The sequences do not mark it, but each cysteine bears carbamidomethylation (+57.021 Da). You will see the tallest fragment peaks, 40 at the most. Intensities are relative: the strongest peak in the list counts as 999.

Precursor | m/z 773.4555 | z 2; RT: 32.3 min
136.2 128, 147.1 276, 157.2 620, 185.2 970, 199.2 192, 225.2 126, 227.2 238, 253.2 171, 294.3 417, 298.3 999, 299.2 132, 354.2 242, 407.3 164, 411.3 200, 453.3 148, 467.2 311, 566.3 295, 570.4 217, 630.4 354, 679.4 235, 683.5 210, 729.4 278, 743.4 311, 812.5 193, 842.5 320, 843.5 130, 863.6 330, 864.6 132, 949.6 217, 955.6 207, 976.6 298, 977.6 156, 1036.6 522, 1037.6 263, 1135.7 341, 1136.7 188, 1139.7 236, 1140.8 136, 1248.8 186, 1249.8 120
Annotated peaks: 147.1 y1 +K, 294.3 y2 +F, 407.3 y3 +L, 570.4 y4 +Y, 683.5 y5 +L, 812.5 y6 +E, 949.6 y7 +H, 1036.6 y8 +S, 1135.7 y9 +V, 1248.8 y10 +L, 185.2 b2 +AL, 298.3 b3 +L, 411.3 b4 +L, 863.6 b8, 976.6 b9 +L, 1139.7 b10 +Y, 157.2 a2, 136.2 immonium Y, 864.6 b8 isotope, 977.6 b9 isotope, 1037.6 y8 isotope, 1136.7 y9 isotope, 1140.8 b10 isotope, 1249.8 y10 isotope
Likeliest peptide: ALLLVSHELYLFK
Certainty: confident
PTMs: none | Precursor error: -0.1 ppm | Backbone bonds with an ion: 11 of 12 | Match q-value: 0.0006 | Protein: Small ribosomal subunit protein uS2c (rps2, A0A218N8X3) | Protein positions: 578-590 | Precursor neutral mass: 1544.896 Da | Order taken from the database: A1-L2

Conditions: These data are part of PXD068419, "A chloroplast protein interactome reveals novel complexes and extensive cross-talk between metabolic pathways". Derived from Chlamydomonas reinhardtii. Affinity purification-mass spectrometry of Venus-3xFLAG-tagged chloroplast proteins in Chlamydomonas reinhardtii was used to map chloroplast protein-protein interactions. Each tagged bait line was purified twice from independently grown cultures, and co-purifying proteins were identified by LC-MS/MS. The sample was digested using trypsin. Spectrometer: Orbitrap Fusion Lumos. Fragment masses are of low resolution, good to about 0.5 m/z.